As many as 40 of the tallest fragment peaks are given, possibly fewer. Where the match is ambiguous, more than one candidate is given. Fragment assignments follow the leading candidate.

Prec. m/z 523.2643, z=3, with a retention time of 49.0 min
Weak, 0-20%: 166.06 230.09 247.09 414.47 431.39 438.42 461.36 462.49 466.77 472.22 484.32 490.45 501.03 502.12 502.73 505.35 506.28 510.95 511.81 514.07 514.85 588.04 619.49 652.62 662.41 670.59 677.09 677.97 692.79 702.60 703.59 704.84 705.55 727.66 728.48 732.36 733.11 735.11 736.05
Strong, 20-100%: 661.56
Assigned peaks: b2 247.09, y8++ 431.39, y11++ 588.04, y12++ 661.56, y13++ 735.11
Sequence: VM(+15.99)FELAGVSEDKAR
Confidence: 99%
Alternatives: none found
PTMs: oxidation on M2; Formula: C67H110N18O23S; Monoisotopic mass: 1566.7712 Da; Error: -0.1 ppm; Matched intensity: 45%; Bonds covered: 4 of 13; Source protein: Large ribosomal subunit protein uL16 (rplP, Q18CG4); Residues: 102-115; Taxon: Clostridioides difficile; Precursor neutral mass: 1566.771 Da

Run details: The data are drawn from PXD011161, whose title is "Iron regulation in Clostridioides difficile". The analysed material came from Clostridioides difficile 050-P50-2011. Sample conditions: material: cells (cytoplasmic proteome); genotype: wild type; treatment: low iron; dose: 0.2 µM iron; time: exponential growth phase; medium: Clostridium difficile minimal medium (CDMM). The digesting enzyme was trypsin. Mass spectrometer LTQ Orbitrap Elite, fragmentation CID. Fragment tolerance: 0.5 m/z.